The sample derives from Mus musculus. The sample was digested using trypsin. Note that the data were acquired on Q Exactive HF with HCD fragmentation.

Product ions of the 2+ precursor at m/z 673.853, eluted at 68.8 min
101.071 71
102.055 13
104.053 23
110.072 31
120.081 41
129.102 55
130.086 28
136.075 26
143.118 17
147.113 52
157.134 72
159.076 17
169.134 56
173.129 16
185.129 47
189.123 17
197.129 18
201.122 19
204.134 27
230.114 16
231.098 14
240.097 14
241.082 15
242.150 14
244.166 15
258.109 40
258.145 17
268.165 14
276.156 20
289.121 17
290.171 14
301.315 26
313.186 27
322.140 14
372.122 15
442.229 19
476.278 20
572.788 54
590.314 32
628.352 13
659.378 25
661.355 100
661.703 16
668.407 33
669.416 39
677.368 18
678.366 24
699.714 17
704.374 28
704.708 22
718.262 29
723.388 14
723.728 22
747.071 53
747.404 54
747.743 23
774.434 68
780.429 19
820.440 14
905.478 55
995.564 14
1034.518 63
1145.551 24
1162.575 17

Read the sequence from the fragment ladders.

Neutral mass 1345.691 Da (precursor m/z 673.853, 2+).

y fragments, read from the C-terminus, starting with one water and one proton (19.018):
y1 147.113: +128.095 = K
y2 276.156: +129.043 = E
y4 476.278: +200.122 = a gap that could be L/I + S, or T + V
y5 590.314: +114.036 = N
y6 661.355: +71.041 = A
y7 774.434: +113.079 = L/I
y8 905.478: +131.044 = M
y9 1034.518: +129.040 = E
y10 1162.575: +128.057 = Q
Step from the last y ion to MH+: 184.12 = a gap that could be A + L/I

From a start of one proton (1.007), the b ions read from the N-terminal end:
b2 185.129: +184.122 = a gap that could be A + L/I
b3 313.186: +128.057 = Q
b4 442.229: +129.043 = E

So far the sequence reads [gap 184.122]QEMLAN[gap 200.122]EK, with masses in place of the unread parts. L stands for leucine or isoleucine, which have the same mass.

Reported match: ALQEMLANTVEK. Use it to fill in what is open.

184.122: AL, 184.121 by calculation
200.122: TV, 200.116 by calculation
The peptide's calculated mass is 1345.691 Da.

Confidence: confident
Explained peaks:
mz,ion
101.071,Imm-Q
102.055,Imm-E
104.053,Imm-M
129.102,y1-H2O
130.086,y1-NH3
147.113,y1
157.134,a2
185.129,b2
258.145,y2-H2O
276.156,y2
313.186,b3
442.229,b4
476.278,y4
572.788,y10-H2O++
590.314,y5
661.355,y6
774.434,y7
905.478,y8
1034.518,y9
1145.551,y10-NH3
1162.575,y10